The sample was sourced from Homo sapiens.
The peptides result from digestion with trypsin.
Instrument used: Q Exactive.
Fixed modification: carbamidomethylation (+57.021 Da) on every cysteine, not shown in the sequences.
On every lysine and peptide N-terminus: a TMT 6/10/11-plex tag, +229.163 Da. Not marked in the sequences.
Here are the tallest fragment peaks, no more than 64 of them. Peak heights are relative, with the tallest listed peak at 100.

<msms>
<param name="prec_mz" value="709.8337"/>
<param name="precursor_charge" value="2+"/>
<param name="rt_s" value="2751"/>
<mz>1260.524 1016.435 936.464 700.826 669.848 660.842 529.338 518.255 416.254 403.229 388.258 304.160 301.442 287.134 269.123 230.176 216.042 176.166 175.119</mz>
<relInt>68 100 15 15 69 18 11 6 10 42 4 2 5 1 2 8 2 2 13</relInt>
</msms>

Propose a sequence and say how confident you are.
WIY(+79.97)EDVER
Confidence in the match: 0.99

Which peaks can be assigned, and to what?
175.119  y1
304.160  y2
403.229  y3
518.255  y4
416.254  b1
529.338  b2
1016.435  b5
287.134  y2-NH3
388.258  a1
660.842  p-H3PO4++
700.826  p-H2O++
216.042  imm. Y(ph)

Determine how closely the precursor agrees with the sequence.
That is an error of +3.3 ppm, since the calculated m/z is 709.8314.

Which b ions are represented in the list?
b1, b2 and b5.

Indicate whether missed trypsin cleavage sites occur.
Zero missed sites.

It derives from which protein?
Calumenin (CALU, O43852), residues 104 to 111.